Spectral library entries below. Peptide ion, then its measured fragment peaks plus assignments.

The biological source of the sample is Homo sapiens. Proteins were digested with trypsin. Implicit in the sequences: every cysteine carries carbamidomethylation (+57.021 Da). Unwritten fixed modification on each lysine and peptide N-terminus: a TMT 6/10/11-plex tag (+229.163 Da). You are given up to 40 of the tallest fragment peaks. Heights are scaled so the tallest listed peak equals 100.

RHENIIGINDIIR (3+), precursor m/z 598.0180
• 102.055   10 "imm. E"
• 110.071   32 "imm. H"
• 112.087   18 "imm. R-NH3"
• 116.071   6
• 143.118   12
• 156.113   7
• 158.092   12 "y1-NH3+"
• 175.119   100 "y1+"
• 199.181   6
• 229.168   6
• 230.078   13 "internal-ND"
• 230.170   36 "intact tag"
• 253.656   6 "b2-NH3++"
• 271.176   19 "y2-NH3+"
• 288.204   7 "y2+"
• 318.177   6 "b3-NH3++"
• 343.162   25 "internal-IND"
• 344.250   21
• 369.714   11
• 375.200   21 "b4-NH3++"
• 383.710   29 "b4++"
• 386.270   15 "b1+"
• 400.182   16 "internal-GIND"
• 401.288   60 "y3+"
• 417.745   6
• 426.257   41
• 506.305   16 "b2-NH3+"
• 513.266   6
• 525.308   17 "b7++"
• 630.353   25 "y5+"
• 635.345   12 "b3-NH3+"
• 696.385   31 "b10++"
• 743.434   11 "y6+"
• 749.387   21 "b4-NH3+"
• 766.413   24 "b4+"
• 800.461   94 "y7+"
• 851.507   14 "a5+"
• 879.501   7 "b5+"
• 913.548   35 "y8+"
• 1049.605   6 "b7+"
Chance of being right: 99%